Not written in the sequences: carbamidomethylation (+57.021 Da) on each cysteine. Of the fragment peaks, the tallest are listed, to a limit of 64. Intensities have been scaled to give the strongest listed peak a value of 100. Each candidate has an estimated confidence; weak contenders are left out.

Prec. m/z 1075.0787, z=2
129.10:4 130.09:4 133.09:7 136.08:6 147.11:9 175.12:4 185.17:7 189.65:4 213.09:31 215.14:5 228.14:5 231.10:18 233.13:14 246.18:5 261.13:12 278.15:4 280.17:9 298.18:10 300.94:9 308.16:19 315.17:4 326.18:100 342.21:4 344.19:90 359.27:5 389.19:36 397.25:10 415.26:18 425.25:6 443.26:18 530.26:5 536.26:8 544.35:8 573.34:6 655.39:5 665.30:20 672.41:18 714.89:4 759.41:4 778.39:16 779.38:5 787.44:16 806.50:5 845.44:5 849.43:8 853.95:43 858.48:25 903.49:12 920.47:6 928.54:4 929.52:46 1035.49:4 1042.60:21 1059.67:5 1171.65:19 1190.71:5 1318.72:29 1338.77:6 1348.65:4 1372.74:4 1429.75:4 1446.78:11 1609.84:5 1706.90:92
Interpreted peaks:
147.11 → y1
246.18 → y2
359.27 → y3
544.35 → y6
672.41 → y7
787.44 → y8
858.48 → y9
929.52 → y10
1042.60 → y11
1171.65 → y12
1318.72 → y13
1446.78 → y14
1609.84 → y15
1706.90 → y16
853.95 → y16²⁺
903.49 → y17²⁺
231.10 → b2
344.19 → b3
443.26 → b4
129.10 → y1-H2O
130.09 → y1-NH3
655.39 → y7-NH3
1429.75 → y14-NH3
714.89 → y14-H2O²⁺
845.44 → y16-NH3²⁺
213.09 → b2-H2O
326.18 → b3-H2O
425.25 → b4-H2O
415.26 → a4
215.14 → int(TL)
233.13 → int(PY-CO)
261.13 → int(PY)
389.19 → int(PYQ)
536.26 → int(PYQF)
665.30 → int(PYQFE)
778.39 → int(PYQFEI)
136.08 → imm Y
Top candidate: ETLVPYQFEIAADQGGALVK, 99%
Modified residues: none; Error: +15.1 ppm; Intensity explained: 83%; Backbone bonds with an ion: 16 of 19; Organism: Carnobacterium maltaromaticum; Stretches of unproven order: E1-T2, G15-A17

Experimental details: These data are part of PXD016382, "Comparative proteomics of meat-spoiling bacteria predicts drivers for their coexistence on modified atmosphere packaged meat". Conditions of this sample: material: bacterial cells; medium: meat simulation medium; time: exponential growth phase. Enzymatic digestion was performed using trypsin. Data were collected with HCD fragmentation on Q Exactive HF-X.